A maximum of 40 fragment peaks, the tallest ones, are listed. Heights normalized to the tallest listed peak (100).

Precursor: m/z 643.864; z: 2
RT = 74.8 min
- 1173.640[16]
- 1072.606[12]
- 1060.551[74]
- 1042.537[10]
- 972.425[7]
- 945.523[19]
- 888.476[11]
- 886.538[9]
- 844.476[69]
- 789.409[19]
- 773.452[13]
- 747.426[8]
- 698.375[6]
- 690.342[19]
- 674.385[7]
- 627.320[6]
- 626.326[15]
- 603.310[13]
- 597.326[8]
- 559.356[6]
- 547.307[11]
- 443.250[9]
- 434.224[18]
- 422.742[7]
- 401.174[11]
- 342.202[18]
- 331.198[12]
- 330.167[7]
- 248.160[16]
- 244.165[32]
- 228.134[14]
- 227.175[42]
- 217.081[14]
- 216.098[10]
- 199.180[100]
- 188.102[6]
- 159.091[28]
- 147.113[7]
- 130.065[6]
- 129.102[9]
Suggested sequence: ILDTPSLIADTK
Conf.: almost certain
Alternatives: none close
PTMs: none
Elemental formula: C57H99N13O20
Backbone bonds with an ion: 9 of 11
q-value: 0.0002
Measured neutral mass: 1285.713 Da
Peak labels:
* 199.18 = a2
* 1060.55 = y10
* 844.48 = y8
* 227.18 = b2
* 945.52 = y9
* 434.22 = y4
* 342.20 = b3
* 248.16 = y2
* 1173.64 = y11
* 217.08 = internal DT
* 547.31 = y5
* 1042.54 = y10-H2O
* 443.25 = b4
* 129.10 = y1-H2O
* 597.33 = internal PSLIAD
* 747.43 = y7
* 147.11 = y1
* 422.74 = y8^2
* 330.17 = internal LDT
Further peaks fit a co-eluting peptide: VQASIAANTWVVSGPSQSK/3 at m/z 644.01, with b2 228.13, y6 603.31, y7 690.34, y8 789.41, y9 888.48

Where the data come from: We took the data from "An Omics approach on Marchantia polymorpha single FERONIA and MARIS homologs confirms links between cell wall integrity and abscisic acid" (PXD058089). organism=Marchantia polymorpha. Sample details: run type: fraction series; material: thallus with rhizoids; pooled conditions: Tak-1, Tak-2, Mpfer-1, Mpmri-1; extract: strong cation exchange fractionation; fraction: SCX fraction 5. The digesting enzyme was trypsin. The mass spectrometer used was Q Exactive Plus, with HCD as the fragmentation method.